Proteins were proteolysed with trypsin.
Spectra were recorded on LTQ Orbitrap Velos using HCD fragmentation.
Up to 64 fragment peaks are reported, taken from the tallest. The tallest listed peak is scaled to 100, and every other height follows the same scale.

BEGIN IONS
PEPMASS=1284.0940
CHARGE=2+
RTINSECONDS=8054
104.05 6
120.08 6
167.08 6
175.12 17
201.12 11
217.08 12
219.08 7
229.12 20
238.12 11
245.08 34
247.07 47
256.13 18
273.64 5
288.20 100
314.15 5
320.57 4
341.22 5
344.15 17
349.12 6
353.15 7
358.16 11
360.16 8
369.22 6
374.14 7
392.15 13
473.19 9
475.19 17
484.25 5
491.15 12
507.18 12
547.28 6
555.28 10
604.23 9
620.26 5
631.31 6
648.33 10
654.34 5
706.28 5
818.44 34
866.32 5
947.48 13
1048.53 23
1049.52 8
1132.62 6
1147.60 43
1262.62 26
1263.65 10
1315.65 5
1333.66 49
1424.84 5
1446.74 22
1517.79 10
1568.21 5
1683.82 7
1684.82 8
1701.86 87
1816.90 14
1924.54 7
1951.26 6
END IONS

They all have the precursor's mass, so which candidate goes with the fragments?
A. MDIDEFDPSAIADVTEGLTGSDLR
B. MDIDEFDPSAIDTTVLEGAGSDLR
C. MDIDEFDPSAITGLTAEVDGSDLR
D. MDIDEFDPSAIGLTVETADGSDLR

Candidate A: MDIDEFDPSAIADVTEGLTGSDLR.

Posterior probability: 99%
What each peak is: 104.05 imm(M), 120.08 imm(F), 175.12 y1+, 201.12 int VT, 217.08 int DE-CO, 219.08 a2+, 229.12 int DI, 238.12 int PSA-H2O, 245.08 int DE, 247.07 b2+, 256.13 int PSA, 288.20 y2+, 344.15 int DID, 358.16 int IDE, 360.16 b3+, 369.22 int PSAI, 374.14 int DEF-H2O, 392.15 int DEF, 473.19 int DIDE, 475.19 b4+, 547.28 y5+, 555.28 int PSAIAD, 604.23 b5+, 631.31 y6-NH3+, 648.33 y6+, 818.44 y8+, 866.32 b7+, 947.48 y9+, 1048.53 y10+, 1147.60 y11+, 1262.62 y12+, 1315.65 y13-H2O+, 1333.66 y13+, 1446.74 y14+, 1517.79 y15+, 1684.82 y17-NH3+, 1701.86 y17+, 1816.90 y18+